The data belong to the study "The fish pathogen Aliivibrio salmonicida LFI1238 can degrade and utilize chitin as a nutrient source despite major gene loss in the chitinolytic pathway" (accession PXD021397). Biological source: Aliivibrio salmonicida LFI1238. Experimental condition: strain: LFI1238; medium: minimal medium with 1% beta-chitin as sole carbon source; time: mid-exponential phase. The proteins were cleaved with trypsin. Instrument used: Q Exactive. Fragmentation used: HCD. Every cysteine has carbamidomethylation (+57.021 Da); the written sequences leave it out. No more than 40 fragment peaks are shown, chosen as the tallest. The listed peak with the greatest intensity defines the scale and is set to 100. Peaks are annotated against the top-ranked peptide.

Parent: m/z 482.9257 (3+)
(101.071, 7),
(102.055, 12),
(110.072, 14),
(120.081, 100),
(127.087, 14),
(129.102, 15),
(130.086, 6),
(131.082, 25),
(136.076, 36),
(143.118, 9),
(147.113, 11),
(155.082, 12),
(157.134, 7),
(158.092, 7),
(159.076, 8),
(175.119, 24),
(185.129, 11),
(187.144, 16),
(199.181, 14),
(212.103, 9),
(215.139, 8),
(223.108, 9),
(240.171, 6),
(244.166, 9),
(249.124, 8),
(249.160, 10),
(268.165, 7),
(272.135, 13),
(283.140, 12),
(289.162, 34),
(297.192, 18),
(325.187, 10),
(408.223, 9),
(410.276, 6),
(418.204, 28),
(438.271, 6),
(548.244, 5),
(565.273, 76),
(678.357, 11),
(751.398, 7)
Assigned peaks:
m/z 175.119: y1 +R
m/z 289.162: y2 +N
m/z 418.204: y3 +E
m/z 565.273: y4 +F
m/z 283.140: y4(2+)
m/z 678.357: y5 +I
m/z 155.082: b2 +GP
m/z 212.103: b3 +G
m/z 325.187: b4 +I
m/z 438.271: b5 +I
m/z 158.092: y1-NH3
m/z 272.135: y2-NH3
m/z 548.244: y4-NH3
m/z 751.398: b8-H2O
m/z 127.087: a2
m/z 297.192: a4
m/z 410.276: a5
m/z 187.144: IT-CO internal
m/z 215.139: IT internal
m/z 268.165: PGI internal
m/z 102.055: E immonium
m/z 120.081: F immonium
Shortlist:
1. GPGIITETIFENR - 99%
Mods: none | Formula: C64H103N17O21 | Monoisotopic mass: 1445.7514 Da | Cleavages seen: 9 of 12 | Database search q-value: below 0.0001 | Source protein: UDP-N-acetylglucosamine 1-carboxyvinyltransferase (murA, B6EMB5) | Observed mass: 1445.755 Da | Order not shown by the fragments: G1-P2, T6-T8